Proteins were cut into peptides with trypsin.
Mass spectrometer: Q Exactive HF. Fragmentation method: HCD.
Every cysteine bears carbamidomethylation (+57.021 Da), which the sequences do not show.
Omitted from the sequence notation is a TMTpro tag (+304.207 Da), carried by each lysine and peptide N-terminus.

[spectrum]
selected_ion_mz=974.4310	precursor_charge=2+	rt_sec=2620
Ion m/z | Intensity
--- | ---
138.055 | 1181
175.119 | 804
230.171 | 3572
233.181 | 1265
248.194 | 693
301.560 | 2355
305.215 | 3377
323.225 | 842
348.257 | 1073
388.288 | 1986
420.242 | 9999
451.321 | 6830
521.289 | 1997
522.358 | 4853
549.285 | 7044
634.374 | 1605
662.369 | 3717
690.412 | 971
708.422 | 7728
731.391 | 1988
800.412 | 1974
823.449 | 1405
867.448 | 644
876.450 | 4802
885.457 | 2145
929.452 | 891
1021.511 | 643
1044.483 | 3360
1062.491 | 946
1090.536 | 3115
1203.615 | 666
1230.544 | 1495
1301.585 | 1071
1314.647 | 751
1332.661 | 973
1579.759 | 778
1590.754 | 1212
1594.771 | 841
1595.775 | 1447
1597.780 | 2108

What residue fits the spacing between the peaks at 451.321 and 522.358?
The spacing comes out at 71.037. That corresponds to alanine (A), residue mass 71.037.

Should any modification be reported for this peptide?
Yes. Present: phosphorylation on S4 and phosphorylation on S5.

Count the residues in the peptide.
11 residues in total.

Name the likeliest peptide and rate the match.
- DELS(+79.97)S(+79.97)EDGEAK - very strong, 99%

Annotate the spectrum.
305.215	tag ion
420.242	b1
451.321	y1
521.289	a2
522.358	y2
549.285	b2
634.374	a3
662.369	b3
690.412	y4-H2O
708.422	y4
731.391	b4-H3PO4
823.449	y5
1021.511	y7-H3PO4
1301.585	y9-H3PO4

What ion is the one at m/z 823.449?
The ion y5 accounts for m/z 823.449: the last 5 residues (DGEAK), charge 1+.

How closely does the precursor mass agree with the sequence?
Calculated m/z: 974.4277; error: +3.4 ppm.